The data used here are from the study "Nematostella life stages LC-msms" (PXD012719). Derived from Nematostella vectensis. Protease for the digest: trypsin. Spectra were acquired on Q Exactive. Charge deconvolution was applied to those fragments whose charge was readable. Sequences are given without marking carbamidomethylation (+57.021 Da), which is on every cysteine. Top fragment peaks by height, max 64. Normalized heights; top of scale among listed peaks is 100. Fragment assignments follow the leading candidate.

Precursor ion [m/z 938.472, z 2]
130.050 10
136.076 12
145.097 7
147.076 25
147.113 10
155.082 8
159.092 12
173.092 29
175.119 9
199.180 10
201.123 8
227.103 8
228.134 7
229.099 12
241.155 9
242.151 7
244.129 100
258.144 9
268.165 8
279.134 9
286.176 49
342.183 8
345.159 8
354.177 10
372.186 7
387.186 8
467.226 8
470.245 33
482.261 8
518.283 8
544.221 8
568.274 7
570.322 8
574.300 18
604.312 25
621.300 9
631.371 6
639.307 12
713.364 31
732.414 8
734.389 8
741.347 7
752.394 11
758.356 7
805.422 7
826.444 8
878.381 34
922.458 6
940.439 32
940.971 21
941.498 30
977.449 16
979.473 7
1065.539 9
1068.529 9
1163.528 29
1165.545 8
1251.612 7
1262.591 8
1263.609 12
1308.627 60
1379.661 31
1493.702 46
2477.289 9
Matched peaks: {"y1": 147.113, "y4": 518.283, "y5": 631.371, "y6": 732.414, "b2": 173.092, "b3": 286.176, "b6": 570.322, "y2-H2O": 258.144, "y3-H2O": 387.186, "b2-H2O": 155.082, "b3-H2O": 268.165, "b5-NH3": 482.261, "a2": 145.097}
Top candidate: TALVNAGGEEMATLLEEK (confidence 90%)
Modified residues: none | Elemental formula: C79H134N20O30S | Cleavages seen: 7 of 17 | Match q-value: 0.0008 | Organism: Nematostella vectensis | Precursor neutral mass: 1874.929 Da